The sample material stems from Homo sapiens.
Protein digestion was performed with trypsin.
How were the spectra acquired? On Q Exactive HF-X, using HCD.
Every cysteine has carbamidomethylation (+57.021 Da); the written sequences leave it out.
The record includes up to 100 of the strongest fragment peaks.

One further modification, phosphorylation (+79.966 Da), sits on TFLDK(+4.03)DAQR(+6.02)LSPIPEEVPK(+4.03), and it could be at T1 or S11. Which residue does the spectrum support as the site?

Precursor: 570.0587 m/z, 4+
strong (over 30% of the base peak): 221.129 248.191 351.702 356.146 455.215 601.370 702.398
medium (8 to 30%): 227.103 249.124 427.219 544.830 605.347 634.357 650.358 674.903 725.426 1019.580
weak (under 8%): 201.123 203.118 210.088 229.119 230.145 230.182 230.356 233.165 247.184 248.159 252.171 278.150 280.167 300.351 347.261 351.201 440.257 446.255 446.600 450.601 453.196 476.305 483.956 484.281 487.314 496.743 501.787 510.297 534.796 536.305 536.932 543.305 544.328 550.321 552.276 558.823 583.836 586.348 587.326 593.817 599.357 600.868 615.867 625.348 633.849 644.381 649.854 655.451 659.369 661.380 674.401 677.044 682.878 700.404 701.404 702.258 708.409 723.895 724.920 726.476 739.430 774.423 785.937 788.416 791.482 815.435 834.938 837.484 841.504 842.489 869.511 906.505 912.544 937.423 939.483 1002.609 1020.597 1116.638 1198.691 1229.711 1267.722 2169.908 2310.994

Modification at S11 explains b2 at 249.124, b9++ at 543.305 and y17+++ at 677.044; modification at T1 does not. The peptide is TFLDK(+4.03)DAQR(+6.02)LS(+79.97)PIPEEVPK(+4.03); the site is S11.

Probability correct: 0.99
Ions assigned: 201.123 (int LD-CO) | 221.129 (a2) | 227.103 (int PE) | 229.119 (int LD) | 230.145 (y4-NH3++) | 230.182 (y2-H2O) | 248.191 (y2) | 249.124 (b2) | 347.261 (y3) | 351.702 (y6++) | 356.146 (int PEE) | 455.215 (int PEEV) | 476.305 (y4) | 534.796 (b9-NH3++) | 543.305 (b9++) | 587.326 (y5-H2O) | 605.347 (y5) | 634.357 (b11-H3PO4++) | 677.044 (y17+++) | 682.878 (b12-H3PO4++) | 702.398 (y6) | 739.430 (b13-H3PO4++) | 785.937 (y14-H3PO4++) | 788.416 (b13++) | 834.938 (y14++) | 912.544 (y8) | 1198.691 (b10) | 1267.722 (b11-H3PO4)